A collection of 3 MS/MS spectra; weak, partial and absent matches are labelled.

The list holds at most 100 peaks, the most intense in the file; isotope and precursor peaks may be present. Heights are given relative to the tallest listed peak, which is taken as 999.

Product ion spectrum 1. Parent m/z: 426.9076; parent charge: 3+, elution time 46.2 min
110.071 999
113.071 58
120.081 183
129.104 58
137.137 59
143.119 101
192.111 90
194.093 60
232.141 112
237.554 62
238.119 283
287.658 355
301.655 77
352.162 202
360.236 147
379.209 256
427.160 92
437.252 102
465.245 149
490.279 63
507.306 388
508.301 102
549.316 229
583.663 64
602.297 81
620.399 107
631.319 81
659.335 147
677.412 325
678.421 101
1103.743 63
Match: T(-h2o)GPNLHGLFGRK
Probability correct: 0.85
Other candidates: none of these (prob. 0.15)
Mods: dehydration on T1; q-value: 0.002; Measured neutral mass: 1277.701 Da
Annotation:
360.236,y3 +GRK
507.306,y4 +F
620.399,y5 +L
677.412,y6 +G
238.119,b3 +T(-h2o)GP
352.162,b4 +N
465.245,b5 +L
602.297,b6 +H
301.655,b6(2+)
659.335,b7 +G
129.104,y1-H2O
490.279,y4-NH3
113.071,a2
437.252,a5
110.071,imm(H)
120.081,imm(F)
678.421,y6 isotope

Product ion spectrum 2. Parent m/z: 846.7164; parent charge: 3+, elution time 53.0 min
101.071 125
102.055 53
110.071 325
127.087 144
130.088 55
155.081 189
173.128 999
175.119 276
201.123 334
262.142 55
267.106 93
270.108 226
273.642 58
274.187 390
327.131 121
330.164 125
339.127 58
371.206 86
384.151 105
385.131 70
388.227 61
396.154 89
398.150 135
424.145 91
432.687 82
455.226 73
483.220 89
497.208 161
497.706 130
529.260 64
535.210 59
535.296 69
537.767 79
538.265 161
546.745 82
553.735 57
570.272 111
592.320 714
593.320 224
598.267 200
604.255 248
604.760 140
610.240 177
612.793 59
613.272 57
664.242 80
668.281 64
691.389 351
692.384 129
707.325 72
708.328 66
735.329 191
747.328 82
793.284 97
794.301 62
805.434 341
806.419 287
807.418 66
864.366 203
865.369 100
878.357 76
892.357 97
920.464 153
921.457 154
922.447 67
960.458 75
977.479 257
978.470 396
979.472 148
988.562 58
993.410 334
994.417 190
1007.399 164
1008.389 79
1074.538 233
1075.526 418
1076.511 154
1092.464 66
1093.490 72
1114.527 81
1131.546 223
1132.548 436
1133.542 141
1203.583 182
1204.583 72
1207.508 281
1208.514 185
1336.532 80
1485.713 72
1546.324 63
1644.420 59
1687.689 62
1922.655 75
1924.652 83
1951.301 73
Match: TVEMHHEEVDQAGPGDN(deam)VGFNVR
Probability correct: 0.80
Other candidates: none of these (prob. 0.20)
Measured neutral mass: 2537.127 Da
Annotation:
175.119,y1 +R
274.187,y2 +V
388.227,y3 +N
535.296,y4 +F
592.320,y5 +G
691.389,y6 +V
806.419,y7 +N(deam)
921.457,y8 +D
978.470,y9 +G
1075.526,y10 +P
538.265,y10(2+)
1132.548,y11 +G
1203.583,y12 +A
201.123,b2 +TV
330.164,b3 +E
598.267,b5 +MH
735.329,b6 +H
864.366,b7 +E
432.687,b7(2+)
993.410,b8 +E
497.208,b8(2+)
1092.464,b9 +V
546.745,b9(2+)
1207.508,b10 +D
604.255,b10(2+)
668.281,b11(2+) +Q
371.206,y3-NH3
960.458,y9-H2O
529.260,y10-H2O(2+)
1114.527,y11-H2O
173.128,a2
570.272,a5
707.325,a6
127.087,int(GP-CO)
155.081,int(GP)
270.108,int(PGD)
327.131,int(GPGD)
396.154,int(HEE)
398.150,int(EMH)
535.210,int(EMHH)
101.071,imm(Q)
102.055,imm(E)
110.071,imm(H)
497.706,b8(2+) isotope
593.320,y5 isotope
604.760,b10(2+) isotope
708.328,a6 isotope
807.418,y7 isotope
865.369,b7 isotope
979.472,y9 isotope
994.417,b8 isotope
1133.542,y11 isotope
1204.583,y12 isotope
1208.514,b10 isotope

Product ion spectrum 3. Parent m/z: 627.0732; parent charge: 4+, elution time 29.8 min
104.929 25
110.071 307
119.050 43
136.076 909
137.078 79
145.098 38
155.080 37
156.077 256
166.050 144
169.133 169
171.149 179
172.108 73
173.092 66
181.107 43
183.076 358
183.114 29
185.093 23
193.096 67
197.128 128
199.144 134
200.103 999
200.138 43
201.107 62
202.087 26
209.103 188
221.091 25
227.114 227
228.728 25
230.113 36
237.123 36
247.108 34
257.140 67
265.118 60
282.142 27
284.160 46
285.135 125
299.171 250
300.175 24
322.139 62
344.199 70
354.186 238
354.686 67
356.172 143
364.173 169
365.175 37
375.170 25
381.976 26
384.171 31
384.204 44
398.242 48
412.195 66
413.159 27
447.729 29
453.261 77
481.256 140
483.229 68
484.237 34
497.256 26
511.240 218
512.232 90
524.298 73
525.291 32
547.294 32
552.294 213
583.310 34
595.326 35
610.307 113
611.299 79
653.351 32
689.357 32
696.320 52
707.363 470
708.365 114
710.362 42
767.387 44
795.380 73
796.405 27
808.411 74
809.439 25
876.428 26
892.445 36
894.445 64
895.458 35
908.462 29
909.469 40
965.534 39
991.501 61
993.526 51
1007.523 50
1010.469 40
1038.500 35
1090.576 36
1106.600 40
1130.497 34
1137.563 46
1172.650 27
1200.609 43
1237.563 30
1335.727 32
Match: AQVVVM(ox)QHPSVITAGYTPVFHAH
Probability correct: 0.95
Mods: oxidation on M6; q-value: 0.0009; Measured neutral mass: 2504.264 Da
Annotation:
156.077,y1 +H
227.114,y2 +A
364.173,y3 +H
511.240,y4 +F
610.307,y5 +V
707.363,y6 +P
354.186,y6(2+)
808.411,y7 +T
200.103,b2 +AQ
299.171,b3 +V
398.242,b4 +V
909.469,b8
653.351,b12(2+)
209.103,y2-H2O
183.076,b2-NH3
282.142,b3-NH3
172.108,a2
145.098,int(TA-CO)
155.080,int(TA-H2O)
169.133,int(PV-CO)
171.149,int(VV-CO)
173.092,int(TA)
185.093,int(PS)
193.096,int(GY-CO)
197.128,int(PV)
199.144,int(VV)
221.091,int(GY)
230.113,int(TAG)
237.123,int(YT-CO)
247.108,int(YT-H2O)
257.140,int(FH-CO)
265.118,int(YT)
284.160,int(PSV)
285.135,int(FH)
322.139,int(GYT)
344.199,int(PVF)
356.172,int(FHA)
375.170,int(VM(ox)Q)
384.204,int(VFH)
413.159,int(M(ox)QH)
481.256,int(PVFH)
512.232,int(VM(ox)QH)
552.294,int(PVFHA)
110.071,imm(H)
136.076,imm(Y)
137.078,imm(Y) isotope
201.107,b2 isotope
300.175,b3 isotope
354.686,y6(2+) isotope
365.175,y3 isotope
708.365,y6 isotope

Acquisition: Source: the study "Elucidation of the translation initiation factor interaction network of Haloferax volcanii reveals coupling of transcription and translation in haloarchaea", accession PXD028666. The sample derives from Haloferax volcanii. The digestion used trypsin. Acquisition: HCD on LTQ Orbitrap Velos.